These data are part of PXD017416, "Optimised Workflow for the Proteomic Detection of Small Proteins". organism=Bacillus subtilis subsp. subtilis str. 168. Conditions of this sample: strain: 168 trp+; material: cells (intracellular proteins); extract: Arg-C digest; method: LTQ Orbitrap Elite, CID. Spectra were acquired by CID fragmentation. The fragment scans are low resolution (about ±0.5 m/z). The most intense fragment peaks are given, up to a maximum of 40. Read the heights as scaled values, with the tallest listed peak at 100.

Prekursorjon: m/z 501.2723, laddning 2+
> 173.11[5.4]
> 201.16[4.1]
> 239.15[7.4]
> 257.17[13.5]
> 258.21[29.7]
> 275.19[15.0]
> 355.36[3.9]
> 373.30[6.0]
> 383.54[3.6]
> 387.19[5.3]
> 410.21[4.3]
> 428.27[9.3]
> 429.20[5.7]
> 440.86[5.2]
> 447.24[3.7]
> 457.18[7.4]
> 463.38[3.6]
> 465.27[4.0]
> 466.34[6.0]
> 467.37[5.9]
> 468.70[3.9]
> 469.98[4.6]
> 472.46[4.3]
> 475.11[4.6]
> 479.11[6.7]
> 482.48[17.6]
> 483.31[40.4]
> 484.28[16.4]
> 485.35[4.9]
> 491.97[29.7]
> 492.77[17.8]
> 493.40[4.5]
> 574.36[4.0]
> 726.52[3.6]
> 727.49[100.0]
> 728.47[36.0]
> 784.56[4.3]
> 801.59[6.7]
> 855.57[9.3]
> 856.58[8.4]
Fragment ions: 173.11 is a2, 201.16 is b2, 257.17 is y2-18, 258.21 is y2-17, 275.19 is y2, 373.30 is y3-17, 410.21 is b4-18, 428.27 is b4, 574.36 is y5, 727.49 is b7, 728.47 is b7 iso1, 784.56 is y7-17, 801.59 is y7, 855.57 is b8
Proposed peptide: TVARPSDQK [firm, 99%]
Mods: none | Cleavages seen: 4 of 8 | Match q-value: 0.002 | From protein: Large ribosomal subunit protein uL6 (rplF, P46898) | Observed mass: 1000.530 Da | Order taken from the database: T1-V2, A3-R4, P5-D7